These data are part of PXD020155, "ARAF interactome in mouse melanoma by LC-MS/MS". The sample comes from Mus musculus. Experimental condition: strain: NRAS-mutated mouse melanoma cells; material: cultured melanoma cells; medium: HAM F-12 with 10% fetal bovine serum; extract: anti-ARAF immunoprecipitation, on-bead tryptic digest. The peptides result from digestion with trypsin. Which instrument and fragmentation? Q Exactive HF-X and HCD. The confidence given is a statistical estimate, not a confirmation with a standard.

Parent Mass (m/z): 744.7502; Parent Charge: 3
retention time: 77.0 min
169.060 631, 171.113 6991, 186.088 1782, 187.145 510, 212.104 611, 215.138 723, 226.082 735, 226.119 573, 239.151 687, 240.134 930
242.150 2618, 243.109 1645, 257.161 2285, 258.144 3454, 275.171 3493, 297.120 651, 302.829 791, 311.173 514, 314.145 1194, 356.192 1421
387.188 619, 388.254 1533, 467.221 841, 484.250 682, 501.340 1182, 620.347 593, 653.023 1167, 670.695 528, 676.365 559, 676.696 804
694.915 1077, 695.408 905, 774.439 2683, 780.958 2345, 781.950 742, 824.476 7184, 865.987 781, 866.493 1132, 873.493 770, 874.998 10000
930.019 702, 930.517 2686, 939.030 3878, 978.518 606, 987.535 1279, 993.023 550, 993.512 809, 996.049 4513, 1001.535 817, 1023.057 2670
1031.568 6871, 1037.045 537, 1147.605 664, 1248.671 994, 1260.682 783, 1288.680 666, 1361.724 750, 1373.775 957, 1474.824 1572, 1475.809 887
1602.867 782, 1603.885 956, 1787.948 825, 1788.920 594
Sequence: AVANQTSATFLRVVGSELIQK
How sure: 99%
PTMs: none
Calculated monoisotopic mass: 2231.2274 Da
Error: +0.6 ppm
Intensity explained: 75%
Source protein: 26S proteasome regulatory subunit 4 (Psmc1, P62192)
Protein positions: 238-258
Stretches of unproven order: A1-V2, A8-T9, F10-V14, G15-S16, Q20-K21
Marked peaks: 275.171 y2, 388.254 y3, 501.340 y4, 774.439 y7, 694.915 y12 2+, 780.958 y14 2+, 824.476 y15 2+, 874.998 y16 2+, 939.030 y17 2+, 996.049 y18 2+, 1031.568 y19 2+, 171.113 b2, 242.150 b3, 356.192 b4, 484.250 b5, 1602.867 b16, 257.161 y2-H2O, 258.144 y2-NH3, 865.987 y16-H2O 2+, 866.493 y16-NH3 2+, 930.019 y17-H2O 2+, 930.517 y17-NH3 2+, 987.535 y18-NH3 2+, 1023.057 y19-NH3 2+, 467.221 b5-NH3, 186.088 AN internal, 243.109 NQ internal, 314.145 ANQ internal, 387.188 GSEL internal